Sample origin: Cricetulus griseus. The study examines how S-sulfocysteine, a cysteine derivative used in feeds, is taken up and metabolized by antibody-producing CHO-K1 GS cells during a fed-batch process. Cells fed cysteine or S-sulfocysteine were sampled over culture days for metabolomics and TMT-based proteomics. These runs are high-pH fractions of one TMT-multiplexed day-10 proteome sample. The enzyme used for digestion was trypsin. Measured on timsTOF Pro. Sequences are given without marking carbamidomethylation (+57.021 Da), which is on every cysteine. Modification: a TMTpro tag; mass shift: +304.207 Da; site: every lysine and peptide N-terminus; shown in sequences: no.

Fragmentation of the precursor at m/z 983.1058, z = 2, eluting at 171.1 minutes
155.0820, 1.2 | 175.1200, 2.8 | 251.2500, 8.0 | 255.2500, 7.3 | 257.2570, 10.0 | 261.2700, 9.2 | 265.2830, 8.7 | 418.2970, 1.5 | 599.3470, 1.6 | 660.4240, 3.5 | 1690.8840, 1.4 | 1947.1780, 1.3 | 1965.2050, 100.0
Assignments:
m/z 175.1200: y1 +R
m/z 599.3470: y5
m/z 418.2970: b1 +I
m/z 660.4240: b3 +LE
m/z 1965.2050: precursor
Best hit: ILEPGLNVLIPVLDR
Est. probability: 0.90
Modified residues: only the fixed ones; Chemical formula: C85[13C]7H158N20[15N]2O24; Calculated monoisotopic mass: 1964.1995 Da; Precursor error: -1.2 ppm